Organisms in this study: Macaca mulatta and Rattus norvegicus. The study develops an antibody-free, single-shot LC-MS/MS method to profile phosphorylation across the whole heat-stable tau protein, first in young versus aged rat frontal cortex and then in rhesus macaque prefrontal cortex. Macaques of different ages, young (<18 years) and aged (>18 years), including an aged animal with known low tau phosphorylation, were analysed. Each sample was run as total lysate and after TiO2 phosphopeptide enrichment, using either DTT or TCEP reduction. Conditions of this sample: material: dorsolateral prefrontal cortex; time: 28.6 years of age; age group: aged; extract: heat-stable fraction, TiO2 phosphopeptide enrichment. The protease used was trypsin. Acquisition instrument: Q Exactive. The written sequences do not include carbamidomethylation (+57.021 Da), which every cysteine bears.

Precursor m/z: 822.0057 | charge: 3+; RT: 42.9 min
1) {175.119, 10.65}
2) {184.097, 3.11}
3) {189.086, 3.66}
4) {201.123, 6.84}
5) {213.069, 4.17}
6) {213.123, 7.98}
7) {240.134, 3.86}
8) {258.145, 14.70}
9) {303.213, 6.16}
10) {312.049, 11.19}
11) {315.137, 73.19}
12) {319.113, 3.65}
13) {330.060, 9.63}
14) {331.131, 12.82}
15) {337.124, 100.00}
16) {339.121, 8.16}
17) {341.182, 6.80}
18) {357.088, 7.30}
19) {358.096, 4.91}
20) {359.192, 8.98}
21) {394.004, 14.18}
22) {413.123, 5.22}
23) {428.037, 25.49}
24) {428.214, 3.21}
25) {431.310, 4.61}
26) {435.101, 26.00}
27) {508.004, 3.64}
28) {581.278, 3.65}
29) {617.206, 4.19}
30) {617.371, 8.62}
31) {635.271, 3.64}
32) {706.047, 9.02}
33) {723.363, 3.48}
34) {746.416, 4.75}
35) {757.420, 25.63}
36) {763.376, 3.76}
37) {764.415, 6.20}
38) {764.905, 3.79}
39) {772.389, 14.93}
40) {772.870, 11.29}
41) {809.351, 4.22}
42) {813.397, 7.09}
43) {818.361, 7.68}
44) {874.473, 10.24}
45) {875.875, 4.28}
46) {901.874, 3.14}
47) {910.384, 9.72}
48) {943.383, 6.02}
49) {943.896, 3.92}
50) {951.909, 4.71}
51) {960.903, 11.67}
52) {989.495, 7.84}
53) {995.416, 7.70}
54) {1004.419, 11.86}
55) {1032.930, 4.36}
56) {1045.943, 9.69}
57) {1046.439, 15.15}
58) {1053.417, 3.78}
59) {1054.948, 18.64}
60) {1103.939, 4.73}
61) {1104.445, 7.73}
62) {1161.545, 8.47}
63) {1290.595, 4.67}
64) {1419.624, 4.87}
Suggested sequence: TGVTSTS[+79.9663]DSEEEGDDQEGEKKR
How sure: 85%
Also possible: TGVTSTSDS[+79.9663]EEEGDDQEGEKKR (5%)
Localization is not certain.
Modifications: phosphorylation on S7
Theoretical neutral mass: 2462.9922 Da
Mass error: +1.2 ppm
Explained intensity: 29%
Cleavages seen: 14 of 21
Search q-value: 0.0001
Peak annotations, taking the likeliest candidate:
y1 175.119
y2 303.213
y3 431.310
y5 617.371
y6 746.416
y7 874.473
y8 989.495
y10 1161.545
y10^2 581.278
y11 1290.595
y12 1419.624
y14^2 818.361
y15^2 875.875
y18^2 1053.417
y19^2 1103.939
b3 258.145
b4 359.192
y14-H2O^2 809.351
y16-H3PO4^2 910.384
y17-H3PO4^2 960.903
y18-H3PO4^2 1004.419
y19-H3PO4^2 1054.948
b3-H2O 240.134
b4-H2O 341.182
b5-H2O 428.214
y19^2 13C 1104.445